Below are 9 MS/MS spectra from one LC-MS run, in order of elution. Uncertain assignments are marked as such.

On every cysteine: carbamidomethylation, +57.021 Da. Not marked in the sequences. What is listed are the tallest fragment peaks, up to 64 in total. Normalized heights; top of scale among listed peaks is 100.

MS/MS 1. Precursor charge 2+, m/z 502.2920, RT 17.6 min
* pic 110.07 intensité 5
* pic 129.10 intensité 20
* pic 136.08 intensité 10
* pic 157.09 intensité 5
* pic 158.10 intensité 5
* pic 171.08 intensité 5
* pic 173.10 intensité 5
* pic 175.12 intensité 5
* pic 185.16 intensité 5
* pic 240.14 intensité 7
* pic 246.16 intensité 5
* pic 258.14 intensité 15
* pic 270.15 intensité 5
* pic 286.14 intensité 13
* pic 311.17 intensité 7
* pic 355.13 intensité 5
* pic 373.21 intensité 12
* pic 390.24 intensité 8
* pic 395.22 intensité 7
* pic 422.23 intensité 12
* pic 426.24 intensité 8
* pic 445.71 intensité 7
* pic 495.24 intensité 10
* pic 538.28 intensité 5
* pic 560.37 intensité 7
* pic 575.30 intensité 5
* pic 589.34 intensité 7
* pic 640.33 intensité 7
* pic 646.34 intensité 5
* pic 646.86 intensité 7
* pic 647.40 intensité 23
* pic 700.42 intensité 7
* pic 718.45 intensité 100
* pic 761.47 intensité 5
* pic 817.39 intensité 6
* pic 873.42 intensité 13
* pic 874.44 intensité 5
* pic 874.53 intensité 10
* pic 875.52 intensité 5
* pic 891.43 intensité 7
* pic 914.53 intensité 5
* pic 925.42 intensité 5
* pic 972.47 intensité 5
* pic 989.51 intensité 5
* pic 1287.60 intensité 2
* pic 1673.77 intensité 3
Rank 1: (ac)-SGVASTLAKK
Probability: 90%
Not ruled out: none
Assigned peaks:
y7 718.45
y6 647.40
a3 258.14
b3 286.14
y9 874.53
y5 560.37
b7-H2O 640.33
y7-H2O 700.42

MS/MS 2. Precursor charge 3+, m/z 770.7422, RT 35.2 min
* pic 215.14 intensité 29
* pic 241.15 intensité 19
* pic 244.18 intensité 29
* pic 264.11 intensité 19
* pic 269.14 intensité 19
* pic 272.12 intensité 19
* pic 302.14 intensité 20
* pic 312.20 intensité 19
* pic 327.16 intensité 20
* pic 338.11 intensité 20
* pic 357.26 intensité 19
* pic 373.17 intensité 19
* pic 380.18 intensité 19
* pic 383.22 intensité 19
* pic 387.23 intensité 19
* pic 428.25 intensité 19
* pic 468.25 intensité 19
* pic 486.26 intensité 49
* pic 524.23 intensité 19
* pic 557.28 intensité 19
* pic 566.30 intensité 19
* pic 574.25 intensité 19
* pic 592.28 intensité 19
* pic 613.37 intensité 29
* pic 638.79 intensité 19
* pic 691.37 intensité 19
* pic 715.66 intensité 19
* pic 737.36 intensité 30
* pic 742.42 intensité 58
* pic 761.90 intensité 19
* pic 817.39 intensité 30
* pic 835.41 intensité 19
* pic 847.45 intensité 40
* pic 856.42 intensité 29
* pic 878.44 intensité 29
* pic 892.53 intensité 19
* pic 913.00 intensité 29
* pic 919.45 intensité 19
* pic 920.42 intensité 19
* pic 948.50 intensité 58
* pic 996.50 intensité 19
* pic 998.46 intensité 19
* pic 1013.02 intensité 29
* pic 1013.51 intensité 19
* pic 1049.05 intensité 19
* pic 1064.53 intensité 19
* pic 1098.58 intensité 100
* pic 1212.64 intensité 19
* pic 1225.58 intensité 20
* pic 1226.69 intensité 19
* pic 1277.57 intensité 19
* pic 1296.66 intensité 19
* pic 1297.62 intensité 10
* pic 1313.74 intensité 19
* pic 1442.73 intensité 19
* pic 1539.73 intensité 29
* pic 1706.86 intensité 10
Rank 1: ITAEAIATPESKPALENTTQPK
Probability: 90%
Not ruled out: none
Assigned peaks:
y10 1098.58
y18++ 948.50
b5 486.26
y16-H2O++ 847.45
y7 817.39
y19++ 1013.02
y17++ 913.00
internal-AEA 272.12
internal-TAEA 373.17
b5-H2O 468.25
y14-NH3++ 761.90
b12 1212.64
y11 1226.69
y12-NH3 1296.66
y13 1442.73

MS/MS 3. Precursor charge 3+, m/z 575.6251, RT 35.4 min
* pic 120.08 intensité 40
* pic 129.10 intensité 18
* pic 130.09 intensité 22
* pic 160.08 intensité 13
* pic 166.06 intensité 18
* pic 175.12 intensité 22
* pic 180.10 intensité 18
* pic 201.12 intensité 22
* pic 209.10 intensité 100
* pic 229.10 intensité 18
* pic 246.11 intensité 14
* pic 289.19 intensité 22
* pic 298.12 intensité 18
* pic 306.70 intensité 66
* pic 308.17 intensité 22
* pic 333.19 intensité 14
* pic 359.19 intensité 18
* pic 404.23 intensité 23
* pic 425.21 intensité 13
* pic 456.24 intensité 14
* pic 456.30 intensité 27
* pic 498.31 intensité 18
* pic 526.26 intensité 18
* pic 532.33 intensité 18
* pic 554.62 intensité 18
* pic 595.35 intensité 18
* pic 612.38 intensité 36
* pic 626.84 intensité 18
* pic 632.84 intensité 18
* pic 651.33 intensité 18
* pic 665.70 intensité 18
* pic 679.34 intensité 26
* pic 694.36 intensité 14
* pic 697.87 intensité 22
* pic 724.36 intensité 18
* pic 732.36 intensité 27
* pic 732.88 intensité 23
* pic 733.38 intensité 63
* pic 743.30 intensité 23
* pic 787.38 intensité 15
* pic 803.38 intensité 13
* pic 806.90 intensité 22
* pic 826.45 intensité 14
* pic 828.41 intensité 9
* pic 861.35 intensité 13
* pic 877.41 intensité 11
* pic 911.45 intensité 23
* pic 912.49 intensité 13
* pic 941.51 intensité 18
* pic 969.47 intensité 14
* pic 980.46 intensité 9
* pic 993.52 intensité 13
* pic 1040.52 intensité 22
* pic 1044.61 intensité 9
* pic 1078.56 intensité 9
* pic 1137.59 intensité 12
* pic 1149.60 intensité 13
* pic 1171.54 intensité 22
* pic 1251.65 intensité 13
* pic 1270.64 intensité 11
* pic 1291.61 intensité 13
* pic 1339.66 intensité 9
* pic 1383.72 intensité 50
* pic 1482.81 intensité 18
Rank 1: TGSPMINLYTDKATGR
Probability: 90%
Not ruled out: none
Assigned peaks:
y4 404.23
y8 911.45
y1 175.12
y5 532.33
y3 333.19
y8++ 456.24
y11 1251.65

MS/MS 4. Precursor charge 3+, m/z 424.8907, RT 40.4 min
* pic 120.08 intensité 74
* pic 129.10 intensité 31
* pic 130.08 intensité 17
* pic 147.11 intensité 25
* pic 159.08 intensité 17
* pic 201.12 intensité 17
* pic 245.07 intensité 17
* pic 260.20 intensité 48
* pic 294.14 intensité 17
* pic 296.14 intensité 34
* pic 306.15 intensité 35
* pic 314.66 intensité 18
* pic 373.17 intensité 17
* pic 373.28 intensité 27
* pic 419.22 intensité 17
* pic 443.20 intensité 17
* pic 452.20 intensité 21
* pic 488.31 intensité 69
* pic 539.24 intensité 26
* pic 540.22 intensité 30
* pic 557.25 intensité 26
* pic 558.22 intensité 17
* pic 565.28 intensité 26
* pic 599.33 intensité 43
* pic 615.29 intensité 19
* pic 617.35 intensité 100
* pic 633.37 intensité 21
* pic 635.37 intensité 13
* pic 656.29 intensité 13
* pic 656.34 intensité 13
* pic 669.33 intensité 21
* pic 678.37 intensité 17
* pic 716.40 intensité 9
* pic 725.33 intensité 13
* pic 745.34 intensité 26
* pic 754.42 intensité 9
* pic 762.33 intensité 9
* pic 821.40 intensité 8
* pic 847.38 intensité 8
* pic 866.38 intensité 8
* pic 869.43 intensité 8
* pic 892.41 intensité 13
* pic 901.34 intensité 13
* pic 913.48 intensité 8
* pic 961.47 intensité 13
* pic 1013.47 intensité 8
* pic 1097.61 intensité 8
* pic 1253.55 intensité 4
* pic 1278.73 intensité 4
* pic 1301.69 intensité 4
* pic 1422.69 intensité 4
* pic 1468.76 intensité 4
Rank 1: FGHTNVEDLLK
Probability: 99%
Not ruled out: none
Assigned peaks:
y5 617.35
immonium F 120.08
y4 488.31
y2 260.20
y5-H2O 599.33
b5-NH3 540.22
y3 373.28
b5-H2O 539.24
b5 557.25
y1 147.11
y1-NH3 130.08
parent-NH3+++ 419.22
b4 443.20
b9 1013.47

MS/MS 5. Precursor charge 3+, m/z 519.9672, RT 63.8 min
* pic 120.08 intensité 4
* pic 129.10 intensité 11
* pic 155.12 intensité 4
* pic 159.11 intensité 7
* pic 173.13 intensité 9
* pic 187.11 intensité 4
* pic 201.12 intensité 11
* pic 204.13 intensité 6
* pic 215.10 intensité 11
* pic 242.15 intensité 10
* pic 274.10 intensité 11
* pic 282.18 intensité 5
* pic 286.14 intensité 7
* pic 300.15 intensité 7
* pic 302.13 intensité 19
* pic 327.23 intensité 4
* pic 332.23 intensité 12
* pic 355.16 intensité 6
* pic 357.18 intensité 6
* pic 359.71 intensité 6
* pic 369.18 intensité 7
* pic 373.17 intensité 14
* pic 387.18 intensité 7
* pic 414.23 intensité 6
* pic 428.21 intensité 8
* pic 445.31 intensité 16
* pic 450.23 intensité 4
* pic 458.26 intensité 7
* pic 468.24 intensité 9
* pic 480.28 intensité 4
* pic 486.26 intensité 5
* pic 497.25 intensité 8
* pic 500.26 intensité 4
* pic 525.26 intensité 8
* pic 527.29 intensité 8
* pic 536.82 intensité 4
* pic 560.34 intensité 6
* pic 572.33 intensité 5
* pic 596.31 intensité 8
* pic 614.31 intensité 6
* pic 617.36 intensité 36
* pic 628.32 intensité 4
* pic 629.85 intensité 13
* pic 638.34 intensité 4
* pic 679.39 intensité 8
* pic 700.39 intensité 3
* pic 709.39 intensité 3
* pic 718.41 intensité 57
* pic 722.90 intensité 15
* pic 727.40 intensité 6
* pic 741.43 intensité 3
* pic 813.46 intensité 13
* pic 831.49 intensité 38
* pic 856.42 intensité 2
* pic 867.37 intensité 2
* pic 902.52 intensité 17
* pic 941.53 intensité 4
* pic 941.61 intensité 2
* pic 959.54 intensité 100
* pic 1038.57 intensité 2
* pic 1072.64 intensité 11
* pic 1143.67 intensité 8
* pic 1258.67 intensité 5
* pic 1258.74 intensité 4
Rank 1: LSVDALGALTGDLKGK
Probability: 99%
Not ruled out: none
Assigned peaks:
y10 959.54
y7 718.41
y8 831.49
y6 617.36
internal-SVD 302.13
y9 902.52
y4 445.31
y15++ 722.90
internal-SVDA 373.17
y13++ 629.85
y3 332.23
internal-VD 215.10
b2 201.12
y11 1072.64
internal-ALG 242.15
b5-H2O 468.24
a2 173.13
y12 1143.67
y14++ 679.39
internal-LTGD 387.18
internal-DAL 300.15
a5 458.26
internal-VDA 286.14
y7++ 359.71
y5 560.34
b8 727.40
internal-DALG 357.18
b3-H2O 282.18
b5 486.26
y10++ 480.28
y2-NH3 187.11
y11++ 536.82
b10 941.53
y7-H2O 700.39
b8-H2O 709.39

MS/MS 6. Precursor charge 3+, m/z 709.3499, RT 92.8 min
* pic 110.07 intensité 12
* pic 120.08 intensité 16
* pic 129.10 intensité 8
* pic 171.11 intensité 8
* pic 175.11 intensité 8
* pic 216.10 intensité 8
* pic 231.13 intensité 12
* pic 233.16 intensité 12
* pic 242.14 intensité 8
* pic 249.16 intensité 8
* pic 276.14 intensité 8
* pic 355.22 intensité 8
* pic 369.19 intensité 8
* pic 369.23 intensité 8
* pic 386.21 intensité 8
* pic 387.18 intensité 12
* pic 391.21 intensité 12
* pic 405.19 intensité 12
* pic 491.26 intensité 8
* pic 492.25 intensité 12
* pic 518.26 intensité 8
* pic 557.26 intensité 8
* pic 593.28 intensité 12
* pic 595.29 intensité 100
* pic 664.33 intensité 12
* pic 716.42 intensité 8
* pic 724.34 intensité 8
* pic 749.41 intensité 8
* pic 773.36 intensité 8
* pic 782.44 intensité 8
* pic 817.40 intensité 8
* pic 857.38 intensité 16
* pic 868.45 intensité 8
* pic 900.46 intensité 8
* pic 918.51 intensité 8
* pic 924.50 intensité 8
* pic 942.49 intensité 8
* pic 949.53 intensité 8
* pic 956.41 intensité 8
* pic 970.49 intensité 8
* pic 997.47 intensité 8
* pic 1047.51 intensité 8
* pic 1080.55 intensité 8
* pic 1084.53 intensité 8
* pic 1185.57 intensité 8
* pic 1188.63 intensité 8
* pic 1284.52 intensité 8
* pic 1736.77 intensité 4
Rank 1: FLEFQYLTGGLFDPEHGR
Probability: 90%
Not ruled out: none
Assigned peaks:
y5 595.29
y7 857.38
immonium F 120.08
a2 233.16
immonium H 110.07
y11++ 593.28
internal-TGG 216.10
y8 970.49
y10 1084.53
y11 1185.57

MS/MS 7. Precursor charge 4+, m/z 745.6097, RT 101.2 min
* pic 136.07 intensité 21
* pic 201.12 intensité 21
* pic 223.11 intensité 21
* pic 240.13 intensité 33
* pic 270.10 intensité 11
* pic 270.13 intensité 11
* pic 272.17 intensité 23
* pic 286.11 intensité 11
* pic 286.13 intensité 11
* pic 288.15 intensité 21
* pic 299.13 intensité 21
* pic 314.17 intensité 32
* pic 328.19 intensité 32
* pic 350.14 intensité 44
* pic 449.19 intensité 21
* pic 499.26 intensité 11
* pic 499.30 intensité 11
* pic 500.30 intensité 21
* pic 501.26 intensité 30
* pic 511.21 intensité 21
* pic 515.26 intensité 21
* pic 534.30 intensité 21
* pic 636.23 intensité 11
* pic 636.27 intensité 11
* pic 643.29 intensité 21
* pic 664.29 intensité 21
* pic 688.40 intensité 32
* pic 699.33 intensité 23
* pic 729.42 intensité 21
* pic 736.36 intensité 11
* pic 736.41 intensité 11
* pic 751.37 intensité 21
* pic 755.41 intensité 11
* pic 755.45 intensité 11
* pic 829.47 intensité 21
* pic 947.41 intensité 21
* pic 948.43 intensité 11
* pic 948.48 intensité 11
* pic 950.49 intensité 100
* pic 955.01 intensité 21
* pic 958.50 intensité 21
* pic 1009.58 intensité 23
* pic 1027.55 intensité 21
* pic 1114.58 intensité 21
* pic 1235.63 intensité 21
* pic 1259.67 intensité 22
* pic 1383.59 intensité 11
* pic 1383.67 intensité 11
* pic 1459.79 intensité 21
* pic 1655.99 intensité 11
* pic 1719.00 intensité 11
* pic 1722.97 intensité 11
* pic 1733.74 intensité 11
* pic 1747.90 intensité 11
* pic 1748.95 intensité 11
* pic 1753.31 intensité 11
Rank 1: SDFIMLNLVHETTDDNLAPDGFYVPR
Probability: 60%
Not ruled out: none
Assigned peaks:
y8 950.49
b3 350.14
y2 272.17
y4 534.30
b13++ 751.37
b12-NH3 1383.67

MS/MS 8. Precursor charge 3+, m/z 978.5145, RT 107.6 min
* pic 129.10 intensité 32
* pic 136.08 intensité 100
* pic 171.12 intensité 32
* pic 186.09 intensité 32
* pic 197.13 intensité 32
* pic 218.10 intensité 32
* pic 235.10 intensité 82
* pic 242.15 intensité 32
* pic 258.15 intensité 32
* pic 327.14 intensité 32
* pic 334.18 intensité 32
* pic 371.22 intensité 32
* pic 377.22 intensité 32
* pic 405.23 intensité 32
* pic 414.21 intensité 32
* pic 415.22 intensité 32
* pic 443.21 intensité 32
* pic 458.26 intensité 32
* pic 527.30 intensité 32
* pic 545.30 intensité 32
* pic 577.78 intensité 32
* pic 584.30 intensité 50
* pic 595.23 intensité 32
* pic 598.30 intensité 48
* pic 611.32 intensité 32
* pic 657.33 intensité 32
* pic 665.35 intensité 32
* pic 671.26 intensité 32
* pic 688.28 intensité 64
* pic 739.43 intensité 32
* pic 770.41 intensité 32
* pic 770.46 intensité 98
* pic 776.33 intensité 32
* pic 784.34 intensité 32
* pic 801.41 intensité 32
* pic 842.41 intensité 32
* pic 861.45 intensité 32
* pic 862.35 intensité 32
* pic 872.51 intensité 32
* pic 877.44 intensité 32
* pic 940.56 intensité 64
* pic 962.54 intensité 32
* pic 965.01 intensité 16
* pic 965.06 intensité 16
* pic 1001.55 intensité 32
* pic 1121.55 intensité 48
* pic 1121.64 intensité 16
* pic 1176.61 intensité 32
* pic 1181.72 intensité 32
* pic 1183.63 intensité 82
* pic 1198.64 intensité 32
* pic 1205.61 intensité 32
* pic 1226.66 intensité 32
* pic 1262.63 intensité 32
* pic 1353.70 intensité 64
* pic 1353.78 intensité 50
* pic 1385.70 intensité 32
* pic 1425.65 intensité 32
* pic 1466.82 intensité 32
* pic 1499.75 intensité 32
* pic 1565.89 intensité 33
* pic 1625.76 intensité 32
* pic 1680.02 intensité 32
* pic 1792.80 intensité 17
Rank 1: AVAYYPDMVNMIVLGDQLGIPKPFGPK
Probability: 90%
Not ruled out: none
Assigned peaks:
immonium Y 136.08
y7 770.46
y22++ 1183.63
y9 940.56
internal-PDMVNM 688.28
y13 1353.78
y15 1565.89
b3 242.15
y7-NH3++ 377.22
y5 545.30
y18++ 962.54
y11 1181.72
b26-NH3++ 1385.70
y14 1466.82

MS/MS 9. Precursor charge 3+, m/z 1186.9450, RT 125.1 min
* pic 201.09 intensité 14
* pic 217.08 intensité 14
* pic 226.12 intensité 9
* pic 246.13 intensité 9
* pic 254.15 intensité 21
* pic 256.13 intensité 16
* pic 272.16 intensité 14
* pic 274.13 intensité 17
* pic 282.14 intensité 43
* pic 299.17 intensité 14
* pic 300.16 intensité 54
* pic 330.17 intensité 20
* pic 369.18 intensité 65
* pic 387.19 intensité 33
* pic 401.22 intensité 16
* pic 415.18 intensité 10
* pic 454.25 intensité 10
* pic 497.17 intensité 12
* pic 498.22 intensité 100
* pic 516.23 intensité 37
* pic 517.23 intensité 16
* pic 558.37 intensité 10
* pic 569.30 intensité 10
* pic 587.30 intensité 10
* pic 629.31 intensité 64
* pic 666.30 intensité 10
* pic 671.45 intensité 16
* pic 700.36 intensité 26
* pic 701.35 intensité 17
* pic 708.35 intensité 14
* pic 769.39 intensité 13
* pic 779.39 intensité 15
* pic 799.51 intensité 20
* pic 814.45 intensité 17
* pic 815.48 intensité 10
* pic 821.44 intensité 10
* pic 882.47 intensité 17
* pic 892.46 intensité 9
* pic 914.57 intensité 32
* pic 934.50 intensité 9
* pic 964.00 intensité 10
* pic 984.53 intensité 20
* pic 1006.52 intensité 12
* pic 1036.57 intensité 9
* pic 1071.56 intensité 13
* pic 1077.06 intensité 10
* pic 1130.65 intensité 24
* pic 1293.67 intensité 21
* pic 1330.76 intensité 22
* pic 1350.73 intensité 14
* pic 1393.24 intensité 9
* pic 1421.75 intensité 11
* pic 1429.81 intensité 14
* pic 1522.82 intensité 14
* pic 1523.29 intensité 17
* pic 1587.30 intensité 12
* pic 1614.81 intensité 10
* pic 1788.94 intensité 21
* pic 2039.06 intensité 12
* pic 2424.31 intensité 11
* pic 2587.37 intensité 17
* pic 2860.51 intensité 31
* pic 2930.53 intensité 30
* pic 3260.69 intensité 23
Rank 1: (ac)-ASVSELACIYSALILHDDEVTVTDDKLNALIK
Probability: 90%
Not ruled out: none
Assigned peaks:
b5-H2O 498.22
b4-H2O 369.18
b6 629.31
b3 300.16
b3-H2O 282.14
b5 516.23
b4 387.19
y8 914.57
y26 2930.53
b7 700.36
y10 1130.65
y12 1330.76
y16 1788.94
y23++ 1293.67
internal-SEL 330.17
y6 671.45
b2 201.09
internal-SE 217.08
a3 272.16
internal-LNA 299.17
y13 1429.81
y18 2039.06
y25-NH3++ 1421.75

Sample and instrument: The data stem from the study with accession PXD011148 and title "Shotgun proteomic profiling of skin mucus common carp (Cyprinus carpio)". The analysed material came from Cyprinus carpio. The sample: material: skin mucus; treatment: non-exposed control; group: non-exposed control. Proteolytic enzyme: trypsin. Data acquired on TripleTOF 5600.